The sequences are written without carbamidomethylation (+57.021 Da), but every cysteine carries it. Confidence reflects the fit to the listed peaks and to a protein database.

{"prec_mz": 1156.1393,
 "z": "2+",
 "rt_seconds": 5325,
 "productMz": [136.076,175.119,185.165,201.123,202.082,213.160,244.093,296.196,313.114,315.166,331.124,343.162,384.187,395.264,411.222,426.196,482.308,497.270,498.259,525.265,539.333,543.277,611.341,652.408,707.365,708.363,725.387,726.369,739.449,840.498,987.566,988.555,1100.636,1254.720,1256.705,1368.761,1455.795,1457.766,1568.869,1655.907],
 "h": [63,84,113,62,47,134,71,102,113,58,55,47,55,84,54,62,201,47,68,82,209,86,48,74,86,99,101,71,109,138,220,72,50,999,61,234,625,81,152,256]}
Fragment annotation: 175.119: y1; 482.308: y4; 539.333: y5; 652.408: y6; 739.449: y7; 840.498: y8; 987.566: y9; 1100.636: y10; 1254.720: y12; 1368.761: y13; 1455.795: y14; 1568.869: y15; 1655.907: y16; 213.160: b2; 543.277: b5; 525.265: b5-H2O; 725.387: b7-H2O; 726.369: b7-NH3; 185.165: a2; 201.123: internal SL; 202.082: internal NS; 244.093: internal EN; 313.114: internal ENS-H2O; 315.166: internal NSL; 331.124: internal ENS; 343.162: internal VEN
Peptide: LVENSLSISNPGLFTSLGPPLR - 99%
Molecular formula: C104H171N27O32
Calculated mass: 2310.2583 Da
Error: +2.5 ppm
Intensity explained: 82%
Bond coverage: 15 of 21
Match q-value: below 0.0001
Order taken from the database: L1-V2, E3-S5, P11-G12, P19-L21

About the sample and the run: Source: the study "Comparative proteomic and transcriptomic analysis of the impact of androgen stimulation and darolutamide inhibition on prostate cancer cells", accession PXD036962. The sample material stems from Homo sapiens. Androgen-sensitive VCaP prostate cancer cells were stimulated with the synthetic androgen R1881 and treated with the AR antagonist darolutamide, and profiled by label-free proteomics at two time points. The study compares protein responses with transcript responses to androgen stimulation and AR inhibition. Sample conditions: strain: VCaP; material: prostate cancer cell line. The digesting enzyme was trypsin. MS/MS on Q Exactive Plus, fragmentation by HCD.